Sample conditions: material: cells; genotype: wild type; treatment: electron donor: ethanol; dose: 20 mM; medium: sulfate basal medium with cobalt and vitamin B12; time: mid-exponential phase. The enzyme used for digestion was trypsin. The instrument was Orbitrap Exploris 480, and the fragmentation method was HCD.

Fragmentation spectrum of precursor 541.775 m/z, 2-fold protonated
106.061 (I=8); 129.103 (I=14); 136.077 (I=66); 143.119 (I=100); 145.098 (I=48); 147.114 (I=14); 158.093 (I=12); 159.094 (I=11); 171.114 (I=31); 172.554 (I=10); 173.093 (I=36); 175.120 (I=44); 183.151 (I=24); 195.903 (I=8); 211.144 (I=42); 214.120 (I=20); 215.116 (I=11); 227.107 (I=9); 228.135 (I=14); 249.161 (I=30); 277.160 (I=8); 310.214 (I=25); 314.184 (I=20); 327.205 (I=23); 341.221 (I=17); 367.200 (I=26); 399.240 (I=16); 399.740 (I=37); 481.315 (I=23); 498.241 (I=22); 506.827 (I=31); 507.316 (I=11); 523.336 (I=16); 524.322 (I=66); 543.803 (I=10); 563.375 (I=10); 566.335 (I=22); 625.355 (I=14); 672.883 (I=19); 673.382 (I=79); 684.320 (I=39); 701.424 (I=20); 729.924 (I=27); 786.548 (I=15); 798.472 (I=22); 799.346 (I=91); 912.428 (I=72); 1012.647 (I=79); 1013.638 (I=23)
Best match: GLIDWMGYK
Certainty: confident
Mods: none | Matched intensity: 34% | Source protein: Glycosyltransferase (C3Y92_03570, A0A4P6HYF9) | Residues: 194-202 | Observed mass: 1081.535 Da | Residues the ladder does not order: G1-L2, G7-Y8
Marked peaks:
106.061 (I=8) ?; 129.103 (I=14) y1-H2O; 136.077 (I=66) Imm-Y; 143.119 (I=100) a2; 145.098 (I=48) ?; 147.114 (I=14) y1; 158.093 (I=12) ?; 159.094 (I=11) Imm-W; 171.114 (I=31) b2; 172.554 (I=10) ?; 173.093 (I=36) ?; 175.120 (I=44) ?; 183.151 (I=24) ?; 195.903 (I=8) ?; 211.144 (I=42) ?; 214.120 (I=20) ?; 215.116 (I=11) ?; 227.107 (I=9) ?; 228.135 (I=14) ?; 249.161 (I=30) ?; 277.160 (I=8) ?; 310.214 (I=25) ?; 314.184 (I=20) ?; 327.205 (I=23) ?; 341.221 (I=17) ?; 367.200 (I=26) y3; 399.240 (I=16) ?; 399.740 (I=37) ?; 481.315 (I=23) ?; 498.241 (I=22) y4; 506.827 (I=31) ?; 507.316 (I=11) ?; 523.336 (I=16) ?; 524.322 (I=66) ?; 543.803 (I=10) ?; 563.375 (I=10) ?; 566.335 (I=22) ?; 625.355 (I=14) ?; 672.883 (I=19) ?; 673.382 (I=79) ?; 684.320 (I=39) y5; 701.424 (I=20) ?; 729.924 (I=27) ?; 786.548 (I=15) ?; 798.472 (I=22) ?; 799.346 (I=91) y6; 912.428 (I=72) y7; 1012.647 (I=79) ?; 1013.638 (I=23) ?